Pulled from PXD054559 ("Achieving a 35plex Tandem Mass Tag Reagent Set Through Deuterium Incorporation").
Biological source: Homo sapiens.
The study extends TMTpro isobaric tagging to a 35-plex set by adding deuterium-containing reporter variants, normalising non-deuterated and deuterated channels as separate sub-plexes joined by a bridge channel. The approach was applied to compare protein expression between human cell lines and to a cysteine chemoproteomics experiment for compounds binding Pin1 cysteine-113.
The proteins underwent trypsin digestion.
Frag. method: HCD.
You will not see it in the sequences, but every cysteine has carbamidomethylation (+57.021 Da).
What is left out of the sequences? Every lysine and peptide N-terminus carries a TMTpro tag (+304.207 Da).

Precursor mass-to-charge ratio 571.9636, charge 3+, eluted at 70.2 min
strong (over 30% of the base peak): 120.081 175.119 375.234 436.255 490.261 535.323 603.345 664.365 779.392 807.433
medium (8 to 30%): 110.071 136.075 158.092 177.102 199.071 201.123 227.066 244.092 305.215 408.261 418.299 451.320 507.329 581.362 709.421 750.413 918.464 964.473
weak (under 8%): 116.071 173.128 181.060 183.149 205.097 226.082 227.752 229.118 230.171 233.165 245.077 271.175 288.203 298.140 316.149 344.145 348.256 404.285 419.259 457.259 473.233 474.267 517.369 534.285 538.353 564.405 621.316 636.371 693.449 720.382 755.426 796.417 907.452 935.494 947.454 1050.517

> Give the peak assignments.
y1+ at 175.119; y2+ at 288.203; y3+ at 375.234; y4+ at 490.261; y5+ at 603.345; y6+ at 750.413; y7+ at 807.433; y8+ at 935.494; y9+ at 1050.517; b1+ at 436.255; b2+ at 535.323; b3+ at 664.365; b4+ at 779.392; b5+ at 907.452; b6+ at 964.473; y1-NH3+ at 158.092; y2-NH3+ at 271.175; y4-NH3+ at 473.233; y8-NH3+ at 918.464; b6-NH3+ at 947.454; a1+ at 408.261; a2+ at 507.329; a3+ at 636.371; SL-CO internal at 173.128; GF-CO internal at 177.102; SL internal at 201.123; GF internal at 205.097; ED-H2O internal at 227.066; VE internal at 229.118; DQ internal at 244.092; ED internal at 245.077; LDS-H2O internal at 298.140; LDS internal at 316.149; VED internal at 344.145; F immonium at 120.081; intact tag at 305.215

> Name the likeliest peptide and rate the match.
  MVEDQGFLDSLR [very strong]

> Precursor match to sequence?
The m/z calculates to 571.9649, so the error is -2.2 ppm.

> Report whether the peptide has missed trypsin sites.
No, none.